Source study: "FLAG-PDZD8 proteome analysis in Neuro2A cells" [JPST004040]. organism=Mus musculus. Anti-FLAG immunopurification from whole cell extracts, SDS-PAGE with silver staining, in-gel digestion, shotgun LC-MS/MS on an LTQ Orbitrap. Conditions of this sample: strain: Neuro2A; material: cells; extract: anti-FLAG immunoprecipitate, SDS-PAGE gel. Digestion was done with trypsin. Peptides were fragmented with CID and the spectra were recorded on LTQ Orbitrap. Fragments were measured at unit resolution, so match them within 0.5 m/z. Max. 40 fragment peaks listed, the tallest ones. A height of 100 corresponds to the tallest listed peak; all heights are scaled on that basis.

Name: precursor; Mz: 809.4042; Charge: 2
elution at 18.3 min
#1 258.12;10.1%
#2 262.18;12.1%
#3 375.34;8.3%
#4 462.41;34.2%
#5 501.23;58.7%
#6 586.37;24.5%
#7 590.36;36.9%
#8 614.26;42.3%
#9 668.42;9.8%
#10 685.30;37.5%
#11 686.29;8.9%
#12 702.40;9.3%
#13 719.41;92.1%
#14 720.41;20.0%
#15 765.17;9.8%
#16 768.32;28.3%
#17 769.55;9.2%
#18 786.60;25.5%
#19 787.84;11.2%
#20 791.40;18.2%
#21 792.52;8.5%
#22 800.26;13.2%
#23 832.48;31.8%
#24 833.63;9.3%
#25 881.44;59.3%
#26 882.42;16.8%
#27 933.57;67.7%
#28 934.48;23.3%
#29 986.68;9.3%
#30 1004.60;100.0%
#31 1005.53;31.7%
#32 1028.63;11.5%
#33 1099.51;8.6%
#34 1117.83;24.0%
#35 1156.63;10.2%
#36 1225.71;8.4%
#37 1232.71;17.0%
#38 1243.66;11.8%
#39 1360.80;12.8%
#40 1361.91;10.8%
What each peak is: {"y2+": 262.18, "y3+": 375.34, "y4+": 462.41, "y5+": 590.36, "y6+": 719.41, "y7+": 832.48, "y8+": 933.57, "y9+": 1004.60, "y10+": 1117.83, "y11+": 1232.71, "y12+": 1360.80, "b2+": 258.12, "b4+": 501.23, "b5+": 614.26, "b6+": 685.30, "b9+": 1028.63, "b10+": 1156.63, "b11+": 1243.66, "y6-NH3+": 702.40, "y9-H2O+": 986.68, "b6-NH3+": 668.42, "b7-H2O+": 768.32, "b8-H2O+": 881.44, "b11-H2O+": 1225.71, "a5+": 586.37, "p-H2O++": 800.26, "b6+ M+1": 686.29, "y6+ M+1": 720.41, "y7+ M+1": 833.63, "b8-H2O+ M+1": 882.42, "y8+ M+1": 934.48, "y9+ M+1": 1005.53, "y12+ M+1": 1361.91}
Proposed peptide: [+57.0215]-AEQDIATLEQSISR, probability 75%; else other, probability 25%
Precursor neutral mass: 1616.794 Da